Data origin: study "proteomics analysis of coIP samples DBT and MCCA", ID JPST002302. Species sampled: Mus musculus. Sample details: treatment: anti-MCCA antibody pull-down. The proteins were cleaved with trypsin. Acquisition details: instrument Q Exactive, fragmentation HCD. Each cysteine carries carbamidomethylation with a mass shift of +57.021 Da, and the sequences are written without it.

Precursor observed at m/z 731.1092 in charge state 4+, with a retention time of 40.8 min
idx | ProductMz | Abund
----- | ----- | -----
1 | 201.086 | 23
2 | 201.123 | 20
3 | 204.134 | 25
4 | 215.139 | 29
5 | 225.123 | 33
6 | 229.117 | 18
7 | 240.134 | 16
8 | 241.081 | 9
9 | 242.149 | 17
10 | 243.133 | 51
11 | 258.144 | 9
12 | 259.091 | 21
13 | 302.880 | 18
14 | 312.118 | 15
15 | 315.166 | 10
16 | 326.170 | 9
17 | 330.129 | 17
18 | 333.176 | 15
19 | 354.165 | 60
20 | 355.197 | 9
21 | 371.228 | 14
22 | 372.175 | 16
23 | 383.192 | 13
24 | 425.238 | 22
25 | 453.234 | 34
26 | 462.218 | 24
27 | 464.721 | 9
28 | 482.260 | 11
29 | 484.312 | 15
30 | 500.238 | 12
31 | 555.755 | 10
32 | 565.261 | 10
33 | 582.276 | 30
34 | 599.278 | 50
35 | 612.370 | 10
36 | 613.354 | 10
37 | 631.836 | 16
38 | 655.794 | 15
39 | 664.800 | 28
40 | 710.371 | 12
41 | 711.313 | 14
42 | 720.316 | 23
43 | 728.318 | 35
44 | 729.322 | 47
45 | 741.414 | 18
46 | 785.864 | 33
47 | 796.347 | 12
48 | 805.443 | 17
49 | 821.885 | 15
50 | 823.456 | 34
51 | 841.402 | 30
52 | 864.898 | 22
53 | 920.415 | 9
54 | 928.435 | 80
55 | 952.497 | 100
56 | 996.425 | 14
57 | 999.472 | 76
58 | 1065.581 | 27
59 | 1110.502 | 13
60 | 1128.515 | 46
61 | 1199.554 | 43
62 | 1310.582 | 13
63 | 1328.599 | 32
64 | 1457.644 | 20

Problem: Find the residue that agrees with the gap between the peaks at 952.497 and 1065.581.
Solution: Difference 113.084, in line with leucine or isoleucine (L/I) (residue mass 113.084).

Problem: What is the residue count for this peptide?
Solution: Peptide length = 26 residues.

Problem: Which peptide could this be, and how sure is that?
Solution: [-17.0265]-QLEVEKLELQSALEEAEASLEHEEGK
Probability: 99%

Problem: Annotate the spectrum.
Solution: 201.086 EA internal | 201.123 SL internal | 204.134 y2 | 215.139 LE-28 internal | 225.123 b2 | 229.117 EV internal | 240.134 EK-18 internal | 241.081 EE-18 internal | 242.149 LQ internal | 243.133 LE internal | 258.144 EK internal | 259.091 EE internal | 312.118 EEA-18 internal | 315.166 y3-18 | 326.170 a3 | 330.129 EEA internal | 333.176 y3 | 354.165 b3 | 371.228 EKL internal | 372.175 LEE internal | 425.238 a4 | 453.234 b4 | 462.218 y4 | 464.721 y8^2 | 484.312 KLEL internal | 500.238 y9^2 | 555.755 y10-18^2 | 582.276 b5 | 599.278 y5 | 631.836 b11-18^2 | 655.794 y12-18^2 | 664.800 y12^2 | 710.371 b6 | 720.316 y13-18^2 | 728.318 y6 | 729.322 y13^2 | 785.864 y14^2 | 805.443 b7-18 | 823.456 b7 | 841.402 y7 | 864.898 y16^2 | 920.415 y17-17^2 | 928.435 y8 | 952.497 b8 | 999.472 y9 | 1065.581 b9 | 1110.502 y10-18 | 1128.515 y10 | 1199.554 y11 | 1310.582 y12-18 | 1328.599 y12 | 1457.644 y13